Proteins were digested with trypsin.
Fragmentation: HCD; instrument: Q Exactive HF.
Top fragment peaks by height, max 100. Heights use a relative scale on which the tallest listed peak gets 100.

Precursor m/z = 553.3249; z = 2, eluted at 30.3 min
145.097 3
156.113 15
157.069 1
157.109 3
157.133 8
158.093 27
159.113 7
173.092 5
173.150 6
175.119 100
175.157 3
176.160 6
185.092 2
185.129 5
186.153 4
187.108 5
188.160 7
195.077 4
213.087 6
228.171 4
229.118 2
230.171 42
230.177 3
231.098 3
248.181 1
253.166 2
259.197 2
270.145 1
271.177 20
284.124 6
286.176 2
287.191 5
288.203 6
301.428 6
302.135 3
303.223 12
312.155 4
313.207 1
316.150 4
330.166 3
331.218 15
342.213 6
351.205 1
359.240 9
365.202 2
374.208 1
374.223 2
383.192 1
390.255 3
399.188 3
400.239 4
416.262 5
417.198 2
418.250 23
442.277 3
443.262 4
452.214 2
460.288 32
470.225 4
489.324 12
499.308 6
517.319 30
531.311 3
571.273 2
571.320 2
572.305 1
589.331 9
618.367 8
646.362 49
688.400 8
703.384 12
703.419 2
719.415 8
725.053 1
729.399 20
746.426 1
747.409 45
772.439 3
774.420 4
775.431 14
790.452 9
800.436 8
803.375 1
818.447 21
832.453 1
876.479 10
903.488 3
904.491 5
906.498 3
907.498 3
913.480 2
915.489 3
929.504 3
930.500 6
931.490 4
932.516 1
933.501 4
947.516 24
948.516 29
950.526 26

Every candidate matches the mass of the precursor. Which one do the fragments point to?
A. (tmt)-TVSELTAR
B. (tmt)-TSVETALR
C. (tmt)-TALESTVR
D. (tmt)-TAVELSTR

Choose B, (tmt)-TSVETALR. Matched b and y ions by option: 7 for A, 13 for B, 4 for C and 3 for D.

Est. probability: 0.99
Peaks accounted for:
- 145.097: int. TA-28
- 157.109: y1-18
- 157.133: int. AL-28
- 158.093: y1-17
- 159.113: int. SV-28
- 173.092: int. TA
- 175.119: y1
- 185.129: int. AL
- 187.108: int. SV
- 213.087: int. ET-18
- 229.118: int. VE
- 230.171: cleaved tag
- 231.098: int. ET
- 271.177: y2-17
- 284.124: int. ETA-18
- 286.176: int. TAL
- 288.203: y2
- 302.135: int. ETA
- 303.223: a1
- 312.155: int. VET-18
- 316.150: int. SVE
- 330.166: int. VET
- 331.218: b1
- 342.213: y3-17
- 359.240: y3
- 390.255: a2
- 400.239: b2-18
- 417.198: int. SVET
- 418.250: b2
- 442.277: y4-18
- 443.262: y4-17
- 460.288: y4
- 489.324: a3
- 499.308: b3-18
- 517.319: b3
- 571.320: y5-18
- 572.305: y5-17
- 589.331: y5
- 618.367: a4
- 646.362: b4
- 688.400: y6
- 719.415: a5
- 729.399: b5-18
- 747.409: b5
- 775.431: y7
- 790.452: a6
- 800.436: b6-18
- 818.447: b6